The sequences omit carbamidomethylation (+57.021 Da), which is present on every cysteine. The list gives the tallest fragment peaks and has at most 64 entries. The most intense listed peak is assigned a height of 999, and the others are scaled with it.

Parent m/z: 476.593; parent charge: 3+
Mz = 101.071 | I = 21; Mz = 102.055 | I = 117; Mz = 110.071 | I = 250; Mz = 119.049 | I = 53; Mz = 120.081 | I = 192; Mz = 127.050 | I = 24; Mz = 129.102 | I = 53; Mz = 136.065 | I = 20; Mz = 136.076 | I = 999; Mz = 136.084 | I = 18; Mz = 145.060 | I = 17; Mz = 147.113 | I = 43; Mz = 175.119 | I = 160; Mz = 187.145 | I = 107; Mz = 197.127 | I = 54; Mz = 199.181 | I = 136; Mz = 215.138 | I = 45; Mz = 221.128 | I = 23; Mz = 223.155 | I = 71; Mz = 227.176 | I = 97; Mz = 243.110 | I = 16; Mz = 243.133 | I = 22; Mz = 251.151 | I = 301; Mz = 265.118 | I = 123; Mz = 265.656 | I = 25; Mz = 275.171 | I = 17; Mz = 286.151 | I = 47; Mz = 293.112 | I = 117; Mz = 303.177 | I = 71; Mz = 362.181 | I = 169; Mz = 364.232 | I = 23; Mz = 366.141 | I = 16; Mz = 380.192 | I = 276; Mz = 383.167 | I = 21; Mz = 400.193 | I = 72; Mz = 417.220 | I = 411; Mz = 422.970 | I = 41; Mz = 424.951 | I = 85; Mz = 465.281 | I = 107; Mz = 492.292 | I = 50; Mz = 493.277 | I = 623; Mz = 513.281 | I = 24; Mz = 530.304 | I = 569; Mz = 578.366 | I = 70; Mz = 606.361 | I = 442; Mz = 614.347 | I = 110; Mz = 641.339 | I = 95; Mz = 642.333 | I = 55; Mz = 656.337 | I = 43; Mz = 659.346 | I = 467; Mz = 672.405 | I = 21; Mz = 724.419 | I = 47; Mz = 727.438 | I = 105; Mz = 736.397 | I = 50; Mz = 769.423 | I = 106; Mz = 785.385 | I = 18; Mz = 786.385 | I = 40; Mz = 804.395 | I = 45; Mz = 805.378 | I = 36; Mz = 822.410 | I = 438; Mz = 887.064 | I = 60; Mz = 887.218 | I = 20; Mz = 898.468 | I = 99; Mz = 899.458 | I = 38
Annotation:
101.071 immonium Q
102.055 immonium E
110.071 immonium H
136.076 immonium Y
175.119 y1
199.181 II-CO internal
215.138 LQ(+0.98)-CO internal
223.155 a2
227.176 II internal
243.110 NQ internal
243.133 LQ(+0.98) internal
251.151 b2
265.118 YE-CO internal
265.656 y4++
286.151 y2-NH3
293.112 YE internal
303.177 y2
362.181 b3-H2O
380.192 b3
400.193 y3-NH3
417.220 y3
465.281 a4
493.277 b4
513.281 y4-NH3
530.304 y4
578.366 a5
606.361 b5
641.339 y5-H2O
659.346 y5
769.423 b6
804.395 y6-H2O
805.378 y6-NH3
822.410 y6
898.468 b7
Peptide call: HLQ(+0.98)IIYEINQR
Estimated confidence: near certain, 99%
Mods: deamidation on Q3; Elemental formula: C64H102N18O19; Neutral mass: 1426.757 Da

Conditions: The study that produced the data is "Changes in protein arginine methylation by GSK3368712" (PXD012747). Sample organism: Homo sapiens. Digestion enzyme: trypsin. Precursors were fragmented using HCD.